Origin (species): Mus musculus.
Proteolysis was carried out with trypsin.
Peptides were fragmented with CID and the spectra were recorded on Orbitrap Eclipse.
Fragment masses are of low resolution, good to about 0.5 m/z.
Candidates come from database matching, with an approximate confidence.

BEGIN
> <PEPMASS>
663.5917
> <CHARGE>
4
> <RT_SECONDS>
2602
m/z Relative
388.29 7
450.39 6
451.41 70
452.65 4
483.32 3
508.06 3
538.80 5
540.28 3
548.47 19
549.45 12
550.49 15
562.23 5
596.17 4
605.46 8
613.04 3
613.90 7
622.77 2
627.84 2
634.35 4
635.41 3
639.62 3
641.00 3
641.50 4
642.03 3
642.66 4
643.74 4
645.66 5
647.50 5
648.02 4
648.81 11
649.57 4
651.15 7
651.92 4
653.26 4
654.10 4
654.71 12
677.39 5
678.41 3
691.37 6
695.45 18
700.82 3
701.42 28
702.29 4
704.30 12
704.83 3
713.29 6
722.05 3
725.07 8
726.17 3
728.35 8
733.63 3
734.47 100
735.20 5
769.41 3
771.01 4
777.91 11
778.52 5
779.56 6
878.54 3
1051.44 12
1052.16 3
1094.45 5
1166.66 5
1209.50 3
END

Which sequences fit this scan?
[+304.2071]-NSQEDSEDSEEK[+304.2071]DVK[+304.2071] [very high, 99%]

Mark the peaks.
451.41 [y1+]; 550.49 [y2+]; 704.30 [b10-H2O++]; 1051.44 [b13++]; 648.81 [b9++]; 777.91 [b11++]; 779.56 [y8++]; 1094.45 [b7+]; 647.50 [y3-H2O+]; 634.35 [b3+]; 722.05 [y7++]; 1209.50 [b8+]

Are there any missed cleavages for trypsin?
The count is 1, after K12.